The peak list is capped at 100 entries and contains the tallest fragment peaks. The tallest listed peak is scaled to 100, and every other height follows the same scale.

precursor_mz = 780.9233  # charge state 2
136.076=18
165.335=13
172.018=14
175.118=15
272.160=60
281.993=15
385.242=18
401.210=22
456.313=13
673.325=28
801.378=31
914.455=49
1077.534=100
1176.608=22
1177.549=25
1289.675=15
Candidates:
#1 TGILVYLQGSQPER, probability 99%
Chemical formula: C69H113N19O22 | Error: +0.8 ppm | Matched intensity: 82% | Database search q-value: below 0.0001 | Protein match: N-acetyldiaminopimelate deacetylase (SPD_1922, Q04I78) | Protein positions: 49-62 | Organism: Streptococcus pneumoniae | Stretches of unproven order: T1-I3, G9-Q11, P12-E13
Matched peaks: 175.118 = y1 +R, 401.210 = y3 +PE, 673.325 = y6 +GSQ, 801.378 = y7 +Q, 914.455 = y8 +L, 1077.534 = y9 +Y, 1176.608 = y10 +V, 1289.675 = y11 +L, 272.160 = b3 +TGI, 385.242 = b4 +L, 136.076 = Y immonium

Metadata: Organisms in this study: Streptococcus pneumoniae TIGR4 and Streptococcus pneumoniae D39. Cell lysates of Streptococcus pneumoniae strains TIGR4, a TIGR4 prp deletion mutant and D39 were fractionated by size-exclusion chromatography to identify an unknown protease. Protein bands from SDS-PAGE of the collected fractions were excised and identified by LC-MS/MS. Cleavage enzyme: trypsin. Mass spectrometer: Q Exactive HF.